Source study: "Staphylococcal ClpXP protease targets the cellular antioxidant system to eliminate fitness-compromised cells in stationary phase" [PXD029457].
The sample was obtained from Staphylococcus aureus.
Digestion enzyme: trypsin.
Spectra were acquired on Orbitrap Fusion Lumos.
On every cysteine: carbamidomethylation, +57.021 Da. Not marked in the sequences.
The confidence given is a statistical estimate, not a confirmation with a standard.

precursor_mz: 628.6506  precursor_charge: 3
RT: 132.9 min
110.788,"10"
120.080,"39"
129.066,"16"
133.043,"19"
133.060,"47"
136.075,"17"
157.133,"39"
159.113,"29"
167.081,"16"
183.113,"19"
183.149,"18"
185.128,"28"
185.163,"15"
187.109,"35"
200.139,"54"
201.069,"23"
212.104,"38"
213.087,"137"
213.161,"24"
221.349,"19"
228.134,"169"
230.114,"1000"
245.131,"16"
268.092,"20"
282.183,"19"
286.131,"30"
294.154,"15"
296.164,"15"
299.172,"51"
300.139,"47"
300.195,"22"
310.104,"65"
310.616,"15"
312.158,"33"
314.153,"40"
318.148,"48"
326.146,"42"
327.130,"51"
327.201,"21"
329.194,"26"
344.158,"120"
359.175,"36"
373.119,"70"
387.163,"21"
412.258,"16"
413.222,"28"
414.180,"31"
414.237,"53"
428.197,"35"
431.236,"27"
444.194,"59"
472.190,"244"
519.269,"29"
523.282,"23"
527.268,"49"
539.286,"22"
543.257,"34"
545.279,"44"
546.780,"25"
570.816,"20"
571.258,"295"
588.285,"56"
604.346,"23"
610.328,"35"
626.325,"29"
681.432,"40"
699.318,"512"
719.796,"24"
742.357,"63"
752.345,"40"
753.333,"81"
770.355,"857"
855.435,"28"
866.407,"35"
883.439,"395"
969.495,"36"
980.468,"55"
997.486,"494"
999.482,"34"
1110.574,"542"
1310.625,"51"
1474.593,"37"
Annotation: 133.043 a1, 133.060 y1, 157.133 internal-AL-CO, 159.113 internal-SV-CO, 185.128 internal-AL, 187.109 internal-SV, 200.139 internal-VQ-CO, 212.104 y2-H2O, 213.087 y2-NH3, 213.161 internal-VI, 228.134 internal-VQ, 230.114 y2, 282.183 internal-SVI-H2O, 299.172 internal-VQA, 300.139 internal-MSV-H2O, 300.195 internal-SVI, 312.158 internal-PDV, 318.148 internal-MSV, 326.146 y3-H2O, 327.130 y3-NH3, 344.158 y3, 359.175 internal-NLM, 373.119 b3, 412.258 internal-VQAL, 414.237 internal-SVIN, 431.236 internal-LMSV, 444.194 a4, 472.190 b4, 539.286 y5-NH3, 571.258 b5, 610.328 internal-PDVVQA, 626.325 y6-NH3, 699.318 b6, 742.357 a7, 752.345 b7-H2O, 753.333 b7-NH3, 770.355 b7, 866.407 b8-NH3, 883.439 b8, 980.468 b9-NH3, 997.486 b9, 1110.574 b10, 1310.625 b12-H2O
Peptide: CPDVVQALNLMSVINPN
Posterior probability: 99%
Also possible: nothing close
Modified residues: only the fixed ones
Molecular formula: C80H134N22O26S2
Monoisotopic mass: 1882.9281 Da
Bond coverage: 11 of 16
Protein's organism: Staphylococcus aureus
Observed mass: 1882.930 Da